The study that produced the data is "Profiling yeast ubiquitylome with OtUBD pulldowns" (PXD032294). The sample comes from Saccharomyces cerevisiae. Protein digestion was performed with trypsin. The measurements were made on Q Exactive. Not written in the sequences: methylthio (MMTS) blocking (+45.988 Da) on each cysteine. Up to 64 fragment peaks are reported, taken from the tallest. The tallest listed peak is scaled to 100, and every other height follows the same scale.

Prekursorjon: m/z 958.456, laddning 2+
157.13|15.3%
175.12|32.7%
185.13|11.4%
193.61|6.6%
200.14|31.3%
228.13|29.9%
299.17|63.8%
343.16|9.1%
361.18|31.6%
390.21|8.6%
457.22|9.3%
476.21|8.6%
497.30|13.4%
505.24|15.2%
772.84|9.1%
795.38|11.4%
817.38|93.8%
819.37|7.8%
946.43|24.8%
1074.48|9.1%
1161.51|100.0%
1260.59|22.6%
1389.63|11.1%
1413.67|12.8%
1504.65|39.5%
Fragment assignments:
- y1 +R, 175.12
- y3 +AD, 361.18
- y4 +D, 476.21
- y7 +PML, 817.38
- y8 +E, 946.43
- y9 +Q, 1074.48
- y10 +S, 1161.51
- y11 +V, 1260.59
- y12 +E, 1389.63
- y13 +D, 1504.65
- b2 +AI, 185.13
- b3 +N, 299.17
- a2, 157.13
- int IN-CO, 200.14
- int IN, 228.13
- int NID, 343.16
Top candidate: AINIDEVSQEPMLDADR
How sure: 0.99
Mods: none
Chemical formula: C79H130N22O31S
Monoisotopic mass: 1914.8993 Da
Share of listed intensity explained: 85%
Cleavages seen: 12 of 16
From protein: Exocyst complex component SEC8 (SEC8, P32855)
Observed mass: 1914.897 Da